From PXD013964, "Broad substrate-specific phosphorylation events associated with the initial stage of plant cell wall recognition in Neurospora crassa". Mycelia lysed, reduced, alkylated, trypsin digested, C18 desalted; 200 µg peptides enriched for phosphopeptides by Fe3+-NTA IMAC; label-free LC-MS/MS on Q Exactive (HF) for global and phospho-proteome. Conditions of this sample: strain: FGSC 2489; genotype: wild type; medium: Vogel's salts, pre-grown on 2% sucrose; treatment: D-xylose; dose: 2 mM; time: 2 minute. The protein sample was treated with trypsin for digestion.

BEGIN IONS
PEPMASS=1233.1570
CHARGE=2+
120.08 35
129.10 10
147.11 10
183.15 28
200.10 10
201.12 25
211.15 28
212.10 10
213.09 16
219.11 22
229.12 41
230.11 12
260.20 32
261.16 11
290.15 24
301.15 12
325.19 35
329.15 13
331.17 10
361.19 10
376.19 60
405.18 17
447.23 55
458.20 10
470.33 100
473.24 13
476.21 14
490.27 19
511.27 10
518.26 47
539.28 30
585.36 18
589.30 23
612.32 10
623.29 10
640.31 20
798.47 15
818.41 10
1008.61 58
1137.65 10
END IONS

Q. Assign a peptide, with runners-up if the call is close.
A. {"DIFAAAQTPINWEPINVDPILK": "confident"}

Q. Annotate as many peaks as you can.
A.
120.08,F immonium
129.10,y1-H2O
147.11,y1
183.15,internal PI-CO
200.10,internal AQ
201.12,a2
211.15,internal PI
212.10,internal QT-H2O
213.09,internal DP
219.11,internal FA
229.12,b2
230.11,internal QT
260.20,y2
261.16,internal IF
290.15,internal FAA
325.19,internal PIN
329.15,internal NVD
361.19,internal FAAA
376.19,b3
447.23,b4
470.33,y4
490.27,a5
511.27,internal PINW
518.26,b5
539.28,internal PINVD
585.36,y5
589.30,b6
640.31,internal PINWE
798.47,y7
818.41,b8
1008.61,y9
1137.65,y10

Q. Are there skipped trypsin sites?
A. No site was missed.

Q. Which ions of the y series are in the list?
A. y1, y2, y4, y5, y7, y9 and y10.

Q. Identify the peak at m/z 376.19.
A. The peak at m/z 376.19 comes from b3, that is, the first 3 residues (DIF), charge 1+.